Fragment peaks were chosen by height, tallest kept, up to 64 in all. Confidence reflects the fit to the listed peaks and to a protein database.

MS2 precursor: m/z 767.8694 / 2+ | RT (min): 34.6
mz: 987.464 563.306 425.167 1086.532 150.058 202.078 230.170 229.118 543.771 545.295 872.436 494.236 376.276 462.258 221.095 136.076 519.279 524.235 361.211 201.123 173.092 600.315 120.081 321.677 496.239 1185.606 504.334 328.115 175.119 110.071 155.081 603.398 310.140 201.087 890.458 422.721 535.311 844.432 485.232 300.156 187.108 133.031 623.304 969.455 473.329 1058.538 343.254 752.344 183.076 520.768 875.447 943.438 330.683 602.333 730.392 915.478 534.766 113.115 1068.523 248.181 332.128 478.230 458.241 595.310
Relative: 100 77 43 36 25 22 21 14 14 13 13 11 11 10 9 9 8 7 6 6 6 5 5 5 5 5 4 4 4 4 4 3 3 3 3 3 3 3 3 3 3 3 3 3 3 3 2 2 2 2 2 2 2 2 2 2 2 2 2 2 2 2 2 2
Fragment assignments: 150.058 [y1], 221.095 [y2], 361.211 [b1], 462.258 [b2], 563.306 [b3], 872.436 [b6], 987.464 [b7], 1086.532 [b8], 1185.606 [b9], 332.128 [y3-H2O], 545.295 [b3-H2O], 969.455 [b7-H2O], 1068.523 [b8-H2O], 535.311 [a3], 1058.538 [a8], 173.092 [int. EA-CO], 183.076 [int. EA-H2O], 201.087 [int. EA], 201.123 [int. VE-CO], 229.118 [int. VE], 300.156 [int. TTP], 310.140 [int. PPD], 328.115 [int. PDD], 425.167 [int. PPDD], 524.235 [int. PPDDV], 623.304 [int. PPDDVV], 230.170 [whole tag]
Call: (+229.16)-MTTPPDDVVEAM
Estimated confidence: 0.99
Modified residues: a TMT 6/10/11-plex tag on the N-terminus
Calculated monoisotopic mass: 1533.7258 Da
Precursor error: -1.0 ppm
Explained intensity: 72%
Bonds covered: 9 of 11
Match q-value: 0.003
Termini: one end was not made by the enzyme

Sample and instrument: Organism(s): Chryseobacterium sp. P567. Sample details: strain: WX1; material: cells; time: 24 h; medium: doxycycline degradation medium. Protease used: trypsin. These are HCD spectra acquired on Orbitrap Exploris 480.